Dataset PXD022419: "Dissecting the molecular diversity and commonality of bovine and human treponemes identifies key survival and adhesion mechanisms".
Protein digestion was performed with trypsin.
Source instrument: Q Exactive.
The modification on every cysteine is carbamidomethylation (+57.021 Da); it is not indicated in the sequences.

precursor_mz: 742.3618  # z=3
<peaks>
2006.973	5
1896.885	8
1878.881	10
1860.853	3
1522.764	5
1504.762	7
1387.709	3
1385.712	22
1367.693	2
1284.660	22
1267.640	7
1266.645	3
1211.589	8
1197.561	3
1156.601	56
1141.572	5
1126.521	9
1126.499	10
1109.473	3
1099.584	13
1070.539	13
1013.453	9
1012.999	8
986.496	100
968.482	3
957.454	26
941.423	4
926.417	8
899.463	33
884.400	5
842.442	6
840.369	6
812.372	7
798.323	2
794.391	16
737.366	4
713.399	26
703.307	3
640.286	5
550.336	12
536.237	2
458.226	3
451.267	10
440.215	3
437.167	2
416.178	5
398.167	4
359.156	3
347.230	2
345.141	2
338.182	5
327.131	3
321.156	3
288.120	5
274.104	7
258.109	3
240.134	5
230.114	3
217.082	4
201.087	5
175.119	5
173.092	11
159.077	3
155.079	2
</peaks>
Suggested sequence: AEKENMHTQGISGEYVIYR
Confidence: 99%
Modifications: none; Calculated mass: 2224.0583 Da; Share of listed intensity explained: 73%; Backbone bonds with an ion: 16 of 18; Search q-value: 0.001; From protein: Uncharacterized protein (FUT82_00265, A0AAE6IRW9); Observed mass: 2224.064 Da; Termini: one end was not made by the enzyme; Residues the ladder does not order: A1-E2, N5-M6
Peak identities:
175.119	y1 +R
338.182	y2 +Y
451.267	y3 +I
550.336	y4 +V
713.399	y5 +Y
842.442	y6 +E
899.463	y7 +G
986.496	y8 +S
1099.584	y9 +I
1156.601	y10 +G
1284.660	y11 +Q
1385.712	y12 +T
1522.764	y13 +H
1896.885	y16 +ENM
1012.999	y17²⁺ +K
201.087	b2 +AE
458.226	b4 +KE
703.307	b6 +NM
840.369	b7 +H
941.423	b8 +T
1126.499	b10 +QG
321.156	y2-NH3
968.482	y8-H2O
1266.645	y11-H2O
1267.640	y11-NH3
1367.693	y12-H2O
1504.762	y13-H2O
1878.881	y16-H2O
2006.973	y17-H2O
440.215	b4-H2O
1109.473	b10-NH3
173.092	a2
812.372	a7
230.114	internal-TQ
274.104	internal-SGE
437.167	internal-SGEY